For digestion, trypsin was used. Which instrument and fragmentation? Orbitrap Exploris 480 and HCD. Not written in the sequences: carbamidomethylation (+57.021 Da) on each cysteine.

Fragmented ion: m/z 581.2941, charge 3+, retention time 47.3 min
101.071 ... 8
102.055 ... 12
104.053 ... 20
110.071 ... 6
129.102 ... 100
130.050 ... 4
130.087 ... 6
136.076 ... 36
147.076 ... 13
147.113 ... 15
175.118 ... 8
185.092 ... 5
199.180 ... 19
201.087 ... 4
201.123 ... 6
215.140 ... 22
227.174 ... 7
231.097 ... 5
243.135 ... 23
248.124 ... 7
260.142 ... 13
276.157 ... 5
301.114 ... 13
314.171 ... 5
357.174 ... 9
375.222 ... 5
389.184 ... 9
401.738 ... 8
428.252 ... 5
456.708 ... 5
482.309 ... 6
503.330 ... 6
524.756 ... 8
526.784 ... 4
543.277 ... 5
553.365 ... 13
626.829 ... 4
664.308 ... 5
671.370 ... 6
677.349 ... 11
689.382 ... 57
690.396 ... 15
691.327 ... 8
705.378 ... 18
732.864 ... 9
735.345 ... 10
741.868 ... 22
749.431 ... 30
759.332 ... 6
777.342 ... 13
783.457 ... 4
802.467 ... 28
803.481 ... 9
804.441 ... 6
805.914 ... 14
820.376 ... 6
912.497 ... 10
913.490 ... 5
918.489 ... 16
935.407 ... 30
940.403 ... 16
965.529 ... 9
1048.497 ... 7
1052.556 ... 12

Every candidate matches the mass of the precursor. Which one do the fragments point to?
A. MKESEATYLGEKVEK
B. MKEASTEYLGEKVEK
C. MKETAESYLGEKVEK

Candidate C, MKETAESYLGEKVEK. Matched b and y ions by option: 14 for A, 14 for B and 17 for C.

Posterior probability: 0.99
Assignments:
| m/z | ion |
|---|---|
| 102.055 | E immonium |
| 104.053 | M immonium |
| 129.102 | y1-H2O |
| 130.087 | y1-NH3 |
| 136.076 | Y immonium |
| 147.113 | y1 |
| 260.142 | b2 |
| 276.157 | y2 |
| 375.222 | y3 |
| 389.184 | b3 |
| 401.738 | y7++ |
| 428.252 | internal LGEK |
| 526.784 | y9++ |
| 626.829 | y11++ |
| 671.370 | y6-H2O |
| 677.349 | y12++ |
| 689.382 | y6 |
| 732.864 | y13-H2O++ |
| 741.868 | y13++ |
| 759.332 | b7-H2O |
| 777.342 | b7 |
| 802.467 | y7 |
| 805.914 | y14++ |
| 940.403 | b8 |
| 965.529 | y8 |
| 1052.556 | y9 |